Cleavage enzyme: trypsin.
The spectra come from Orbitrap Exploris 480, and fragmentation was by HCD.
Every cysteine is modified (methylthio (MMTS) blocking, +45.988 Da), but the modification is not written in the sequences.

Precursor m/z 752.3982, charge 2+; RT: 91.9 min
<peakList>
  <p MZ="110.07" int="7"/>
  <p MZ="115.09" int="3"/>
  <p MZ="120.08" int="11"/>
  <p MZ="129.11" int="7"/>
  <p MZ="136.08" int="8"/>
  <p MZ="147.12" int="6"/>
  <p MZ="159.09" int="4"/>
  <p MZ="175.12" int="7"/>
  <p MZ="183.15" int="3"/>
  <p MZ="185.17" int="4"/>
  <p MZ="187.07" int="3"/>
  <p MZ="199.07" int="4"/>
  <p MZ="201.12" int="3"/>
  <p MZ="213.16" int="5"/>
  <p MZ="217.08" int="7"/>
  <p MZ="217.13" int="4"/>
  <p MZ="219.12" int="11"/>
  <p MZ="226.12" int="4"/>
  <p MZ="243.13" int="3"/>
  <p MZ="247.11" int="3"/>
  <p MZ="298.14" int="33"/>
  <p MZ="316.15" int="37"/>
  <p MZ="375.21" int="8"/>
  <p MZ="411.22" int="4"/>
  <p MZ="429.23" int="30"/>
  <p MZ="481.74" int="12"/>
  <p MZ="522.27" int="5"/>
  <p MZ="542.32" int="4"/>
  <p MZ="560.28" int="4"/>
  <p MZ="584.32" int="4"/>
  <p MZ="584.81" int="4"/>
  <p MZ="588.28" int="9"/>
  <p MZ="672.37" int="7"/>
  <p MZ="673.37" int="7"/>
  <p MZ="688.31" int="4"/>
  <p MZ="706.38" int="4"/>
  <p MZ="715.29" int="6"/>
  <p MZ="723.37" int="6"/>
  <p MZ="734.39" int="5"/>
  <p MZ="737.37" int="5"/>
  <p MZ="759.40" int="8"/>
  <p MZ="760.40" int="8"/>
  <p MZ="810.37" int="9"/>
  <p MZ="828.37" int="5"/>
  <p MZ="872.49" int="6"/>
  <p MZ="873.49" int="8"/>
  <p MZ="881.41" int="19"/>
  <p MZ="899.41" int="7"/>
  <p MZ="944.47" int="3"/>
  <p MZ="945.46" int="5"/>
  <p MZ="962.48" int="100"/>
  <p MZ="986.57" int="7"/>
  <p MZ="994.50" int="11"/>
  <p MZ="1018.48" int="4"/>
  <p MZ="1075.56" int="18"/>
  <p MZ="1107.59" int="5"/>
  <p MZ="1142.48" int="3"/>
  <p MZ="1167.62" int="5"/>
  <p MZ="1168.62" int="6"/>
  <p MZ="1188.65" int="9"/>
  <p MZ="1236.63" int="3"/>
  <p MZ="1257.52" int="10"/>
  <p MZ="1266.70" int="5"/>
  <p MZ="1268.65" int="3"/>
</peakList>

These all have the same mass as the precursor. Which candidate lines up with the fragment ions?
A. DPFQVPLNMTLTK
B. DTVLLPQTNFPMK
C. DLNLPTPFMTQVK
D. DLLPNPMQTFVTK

Answer B: DTVLLPQTNFPMK. Looking at matched b and y ions, we get 0 for A, 11 for B, 0 for C and 0 for D.

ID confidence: high
Ion assignments:
| m/z | ion |
|---|---|
| 962.48 | y8 |
| 316.15 | b3 |
| 298.14 | b3-H2O |
| 429.23 | b4 |
| 1075.56 | y9 |
| 481.74 | y8^2 |
| 120.08 | Imm-F |
| 588.28 | internal PQTNF |
| 1188.65 | y10 |
| 375.21 | y3 |
| 217.08 | b2 |
| 522.27 | y4 |
| 213.16 | internal VL |
| 945.46 | y8-NH3 |
| 737.37 | y6 |
| 542.32 | b5 |
| 185.17 | internal VL-CO |
| 199.07 | b2-H2O |
| 411.22 | b4-H2O |
| 226.12 | internal PQ |
| 201.12 | internal TV |
| 944.47 | y8-H2O |